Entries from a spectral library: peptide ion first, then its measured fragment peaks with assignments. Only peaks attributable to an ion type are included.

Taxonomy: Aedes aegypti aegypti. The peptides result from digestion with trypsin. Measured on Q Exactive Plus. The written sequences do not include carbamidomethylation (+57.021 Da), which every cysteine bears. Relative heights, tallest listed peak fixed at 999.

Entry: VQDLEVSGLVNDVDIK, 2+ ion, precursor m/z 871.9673
mz=101.072, rel_int=71, ion=imm Q
mz=129.102, rel_int=128, ion=y1-H2O
mz=130.086, rel_int=74, ion=y1-NH3
mz=147.113, rel_int=162, ion=y1
mz=200.139, rel_int=77, ion=a2
mz=201.123, rel_int=140, ion=DL-CO internal
mz=211.107, rel_int=240, ion=b2-NH3
mz=228.134, rel_int=574, ion=b2
mz=229.118, rel_int=190, ion=DL internal
mz=243.134, rel_int=115, ion=LE internal
mz=244.093, rel_int=315, ion=QD internal
mz=260.197, rel_int=175, ion=y2
mz=326.134, rel_int=71, ion=b3-NH3
mz=340.149, rel_int=65, ion=DLE-H2O internal
mz=343.161, rel_int=934, ion=b3
mz=357.176, rel_int=112, ion=QDL internal
mz=358.160, rel_int=268, ion=DLE internal
mz=375.224, rel_int=206, ion=y3
mz=428.250, rel_int=110, ion=a4
mz=444.172, rel_int=99, ion=NDVD internal
mz=456.242, rel_int=164, ion=b4
mz=457.228, rel_int=175, ion=DLEV internal
mz=474.292, rel_int=181, ion=y4
mz=486.216, rel_int=162, ion=QDLE internal
mz=557.297, rel_int=70, ion=a5
mz=567.272, rel_int=71, ion=b5-H2O
mz=568.262, rel_int=83, ion=b5-NH3
mz=585.285, rel_int=258, ion=b5
mz=589.319, rel_int=126, ion=y5
mz=685.349, rel_int=90, ion=y6-H2O
mz=703.361, rel_int=378, ion=y6
mz=802.429, rel_int=284, ion=y7
mz=813.423, rel_int=70, ion=y15-H2O++
mz=915.514, rel_int=99, ion=y8
mz=972.535, rel_int=435, ion=y9
mz=1059.568, rel_int=999, ion=y10
mz=1158.636, rel_int=630, ion=y11
mz=1269.660, rel_int=88, ion=y12-H2O
mz=1287.678, rel_int=393, ion=y12
mz=1400.763, rel_int=158, ion=y13
mz=1515.788, rel_int=372, ion=y14
Confidence: 90%

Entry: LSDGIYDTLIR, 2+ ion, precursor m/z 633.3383
mz=136.076, rel_int=113, ion=imm Y
mz=143.118, rel_int=65, ion=GI-CO internal
mz=171.112, rel_int=17, ion=GI internal
mz=173.128, rel_int=253, ion=a2
mz=175.119, rel_int=190, ion=y1
mz=183.113, rel_int=47, ion=b2-H2O
mz=201.123, rel_int=179, ion=b2
mz=203.066, rel_int=31, ion=SD internal
mz=260.087, rel_int=143, ion=SDG internal
mz=271.176, rel_int=37, ion=y2-NH3
mz=286.140, rel_int=67, ion=DGI internal
mz=288.203, rel_int=42, ion=y2
mz=298.140, rel_int=76, ion=b3-H2O
mz=316.150, rel_int=41, ion=b3
mz=345.178, rel_int=100, ion=a4
mz=355.160, rel_int=63, ion=b4-H2O
mz=373.171, rel_int=166, ion=b4
mz=380.145, rel_int=17, ion=YDT internal
mz=401.285, rel_int=41, ion=y3
mz=502.333, rel_int=351, ion=y4
mz=617.362, rel_int=206, ion=y5
mz=762.417, rel_int=16, ion=y6-H2O
mz=763.401, rel_int=34, ion=y6-NH3
mz=780.423, rel_int=999, ion=y6
mz=893.507, rel_int=105, ion=y7
mz=950.530, rel_int=376, ion=y8
mz=1065.557, rel_int=394, ion=y9
mz=1134.567, rel_int=41, ion=y10-H2O
mz=1152.586, rel_int=345, ion=y10
Confidence: 99%